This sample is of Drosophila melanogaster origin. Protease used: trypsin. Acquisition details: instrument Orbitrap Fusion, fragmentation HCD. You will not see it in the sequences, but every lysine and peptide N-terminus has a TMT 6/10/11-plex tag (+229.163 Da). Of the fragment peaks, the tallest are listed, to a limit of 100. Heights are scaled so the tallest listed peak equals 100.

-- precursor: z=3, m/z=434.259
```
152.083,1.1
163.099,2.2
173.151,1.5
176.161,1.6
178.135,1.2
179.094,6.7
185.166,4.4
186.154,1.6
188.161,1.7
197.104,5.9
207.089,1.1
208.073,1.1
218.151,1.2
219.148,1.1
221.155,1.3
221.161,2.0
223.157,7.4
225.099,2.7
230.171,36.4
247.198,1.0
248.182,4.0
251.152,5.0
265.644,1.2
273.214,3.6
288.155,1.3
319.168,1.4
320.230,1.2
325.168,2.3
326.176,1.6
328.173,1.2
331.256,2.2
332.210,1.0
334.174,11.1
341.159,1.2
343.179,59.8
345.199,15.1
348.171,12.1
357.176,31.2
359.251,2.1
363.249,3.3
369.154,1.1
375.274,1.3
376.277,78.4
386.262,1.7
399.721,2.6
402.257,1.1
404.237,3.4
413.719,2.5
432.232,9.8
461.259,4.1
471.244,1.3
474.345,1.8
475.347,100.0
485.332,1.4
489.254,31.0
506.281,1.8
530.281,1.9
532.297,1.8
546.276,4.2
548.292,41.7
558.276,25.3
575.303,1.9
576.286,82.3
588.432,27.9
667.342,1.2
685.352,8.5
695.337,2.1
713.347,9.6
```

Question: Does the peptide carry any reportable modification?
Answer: No modification to report.

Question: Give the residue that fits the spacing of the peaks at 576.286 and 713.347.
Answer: The gap equals 137.061 and corresponds to histidine (H), which has a residue mass of 137.059.

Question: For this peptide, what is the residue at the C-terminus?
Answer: K, lysine.

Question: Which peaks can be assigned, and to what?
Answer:
mz,ion
376.277,y1 +K
475.347,y2 +V
588.432,y3 +L
363.249,y4^2 +H
345.199,b1 +D
432.232,b2 +S
489.254,b3 +G
576.286,b4 +S
713.347,b5 +H
357.176,b5^2
413.719,b6^2 +L
359.251,y1-17
471.244,b3-18
558.276,b4-18
695.337,b5-18
348.171,b5-18^2
404.237,a2
461.259,a3
548.292,a4
685.352,a5
197.104,internal-SH-28
207.089,internal-SH-18
223.157,internal-HL-28
225.099,internal-SH
251.152,internal-HL
369.154,internal-SGSH
230.171,whole tag

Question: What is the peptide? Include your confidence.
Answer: {"DSGSHLVK": 0.99}

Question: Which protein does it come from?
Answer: Filamin-A (cher, Q9VEN1), residues 1801 to 1808; number of other genes with the same peptide: 2.